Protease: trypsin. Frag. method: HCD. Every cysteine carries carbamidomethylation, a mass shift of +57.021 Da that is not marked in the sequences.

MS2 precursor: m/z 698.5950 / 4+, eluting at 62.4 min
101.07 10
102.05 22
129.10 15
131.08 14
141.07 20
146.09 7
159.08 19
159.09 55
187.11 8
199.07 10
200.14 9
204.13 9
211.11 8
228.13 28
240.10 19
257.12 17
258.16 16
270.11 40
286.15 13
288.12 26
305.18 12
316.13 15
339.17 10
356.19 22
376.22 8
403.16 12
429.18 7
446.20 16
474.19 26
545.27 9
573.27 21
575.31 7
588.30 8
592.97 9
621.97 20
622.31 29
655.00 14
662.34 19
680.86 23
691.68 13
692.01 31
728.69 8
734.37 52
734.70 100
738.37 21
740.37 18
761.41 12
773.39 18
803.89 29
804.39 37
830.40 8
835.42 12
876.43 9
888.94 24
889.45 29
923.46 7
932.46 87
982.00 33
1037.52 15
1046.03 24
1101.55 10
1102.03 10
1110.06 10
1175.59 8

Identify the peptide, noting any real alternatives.
ASEWVQQVSGLMDGKGGGKDVSAQATGK
Match confidence: 99%
Other candidates: none in contention

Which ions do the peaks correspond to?
101.07	Q immonium
102.05	E immonium
129.10	y1-18
131.08	a2
141.07	b2-18
159.08	b2
159.09	W immonium
187.11	y2-17
200.14	int. VQ-28
204.13	y2
228.13	int. VQ
257.12	int. QQ
270.11	b3-18
286.15	int. WV
288.12	b3
305.18	y3
316.13	int. EW
356.19	int. VQQ
376.22	y4
403.16	int. SEW
446.20	a4
474.19	b4
545.27	a5
573.27	b5
575.31	y6
588.30	y13(2+)
592.97	y19(3+)
621.97	y20(3+)
622.31	y20(3+)+i
655.00	y21(3+)
662.34	y7
680.86	y15(2+)
738.37	y16(2+)
740.37	y23(3+)
761.41	y8
773.39	y24(3+)
803.89	y17(2+)
804.39	y17(2+)+i
835.42	y25(3+)
876.43	y9
888.94	y19(2+)
889.45	y19(2+)+i
923.46	y20-18(2+)
932.46	y20(2+)
982.00	y21(2+)
1037.52	y22-17(2+)
1046.03	y22(2+)
1101.55	y12-17
1110.06	y23(2+)
1175.59	y13

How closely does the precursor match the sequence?
Error in ppm: -3.5 (calculated m/z 698.5974).

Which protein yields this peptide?
Alanine--tRNA ligase, cytoplasmic (AARS1, P49588), residues 916 to 943.